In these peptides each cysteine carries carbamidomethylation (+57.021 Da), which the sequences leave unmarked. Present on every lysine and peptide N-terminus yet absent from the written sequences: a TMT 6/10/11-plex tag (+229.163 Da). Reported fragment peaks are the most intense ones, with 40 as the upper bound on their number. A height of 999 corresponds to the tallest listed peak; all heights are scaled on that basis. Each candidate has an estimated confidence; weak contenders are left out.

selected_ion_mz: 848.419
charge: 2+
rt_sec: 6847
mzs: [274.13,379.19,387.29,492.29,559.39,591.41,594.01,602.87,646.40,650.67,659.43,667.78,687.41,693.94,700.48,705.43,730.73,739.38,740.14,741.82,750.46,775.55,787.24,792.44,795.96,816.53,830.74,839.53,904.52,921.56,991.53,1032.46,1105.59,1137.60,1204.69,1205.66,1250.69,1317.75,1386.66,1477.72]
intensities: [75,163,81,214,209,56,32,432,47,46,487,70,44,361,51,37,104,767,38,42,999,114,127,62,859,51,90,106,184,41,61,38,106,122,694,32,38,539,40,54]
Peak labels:
| m/z | ion |
|---|---|
| 379.19 | y3 +CLS |
| 492.29 | y4 +L |
| 591.41 | y5 +V |
| 705.43 | y6 +N |
| 792.44 | y7 +S |
| 921.56 | y8 +E |
| 1137.60 | y10 +SE |
| 559.39 | b3 +ETV |
| 646.40 | b4 +S |
| 775.55 | b5 +E |
| 904.52 | b6 +E |
| 991.53 | b7 +S |
| 1105.59 | b8 +N |
| 1204.69 | b9 +V |
| 1317.75 | b10 +L |
| 1477.72 | b11 +C |
| 687.41 | y6-H2O |
| 1032.46 | y9-H2O |
| 839.53 | precursor-H2O++ |
| 1205.66 | b9 13C |
Putative peptide: ETVSEESNVLCLS (99%)
Molecular formula: C67[13C]4H119N16[15N]O28S; Calculated monoisotopic mass: 1694.8236 Da; Matched intensity: 38%; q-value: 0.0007; Species: Homo sapiens

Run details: The origin of the sample is Homo sapiens. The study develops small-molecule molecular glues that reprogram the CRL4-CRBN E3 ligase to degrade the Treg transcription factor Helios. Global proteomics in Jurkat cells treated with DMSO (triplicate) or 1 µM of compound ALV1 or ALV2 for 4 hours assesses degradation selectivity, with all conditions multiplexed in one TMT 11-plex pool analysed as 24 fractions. The sample: run type: fraction series; strain: Jurkat; material: cells; health: T-cell acute lymphoblastic leukemia cell line; time: 4 hours; tmt channels: vehicle (DMSO) x3, ALV1 1 µM, ALV2 1 µM; fraction: 16. Protease: trypsin. Fragmentation: CID; instrument: Orbitrap Fusion Lumos. Low-resolution MS/MS; allow 0.5 m/z on fragment masses.